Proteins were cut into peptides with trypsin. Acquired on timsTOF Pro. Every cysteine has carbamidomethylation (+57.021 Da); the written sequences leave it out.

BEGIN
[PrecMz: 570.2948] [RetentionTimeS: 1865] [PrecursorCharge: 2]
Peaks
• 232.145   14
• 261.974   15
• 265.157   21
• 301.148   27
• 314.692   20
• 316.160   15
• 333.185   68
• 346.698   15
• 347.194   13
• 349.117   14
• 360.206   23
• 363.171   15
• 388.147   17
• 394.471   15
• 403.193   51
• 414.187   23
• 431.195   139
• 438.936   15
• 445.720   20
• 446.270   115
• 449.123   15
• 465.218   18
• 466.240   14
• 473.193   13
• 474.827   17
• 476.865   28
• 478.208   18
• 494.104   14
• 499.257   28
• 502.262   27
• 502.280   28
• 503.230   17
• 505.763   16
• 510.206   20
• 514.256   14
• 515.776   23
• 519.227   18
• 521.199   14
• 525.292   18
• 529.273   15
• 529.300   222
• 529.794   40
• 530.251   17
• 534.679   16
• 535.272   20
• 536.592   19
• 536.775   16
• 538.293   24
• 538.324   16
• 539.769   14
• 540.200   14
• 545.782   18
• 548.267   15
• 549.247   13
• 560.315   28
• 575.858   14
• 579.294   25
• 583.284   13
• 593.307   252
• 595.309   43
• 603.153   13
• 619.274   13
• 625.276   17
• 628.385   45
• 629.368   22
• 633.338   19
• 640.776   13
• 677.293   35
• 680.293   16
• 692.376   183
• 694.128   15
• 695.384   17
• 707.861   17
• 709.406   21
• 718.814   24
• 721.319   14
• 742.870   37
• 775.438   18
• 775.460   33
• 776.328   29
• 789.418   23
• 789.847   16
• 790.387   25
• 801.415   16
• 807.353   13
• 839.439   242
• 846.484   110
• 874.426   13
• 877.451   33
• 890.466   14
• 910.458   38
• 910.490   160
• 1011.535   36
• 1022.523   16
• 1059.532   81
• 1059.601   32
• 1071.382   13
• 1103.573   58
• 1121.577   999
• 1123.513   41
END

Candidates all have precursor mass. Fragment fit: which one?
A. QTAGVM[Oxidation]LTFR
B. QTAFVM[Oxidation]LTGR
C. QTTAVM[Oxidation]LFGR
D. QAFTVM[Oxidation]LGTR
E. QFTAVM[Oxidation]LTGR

B
Compare the matched b and y ions: 4 for A, 9 for B, 2 for C, 6 for D and 6 for E.

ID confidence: 99%
Explained peaks:
333.185 y3
446.270 y4
593.307 y5
692.376 y6
346.698 y6 2+
839.439 y7
910.490 y8
1011.535 y9
301.148 b3
316.160 y3-NH3
314.692 y6-CH4SO 2+
846.484 y8-CH4SO
431.195 b4-NH3
529.273 b5-H2O
530.251 b5-NH3
677.293 b6-NH3
790.387 b7-NH3
465.218 internal AFVM[Oxidation]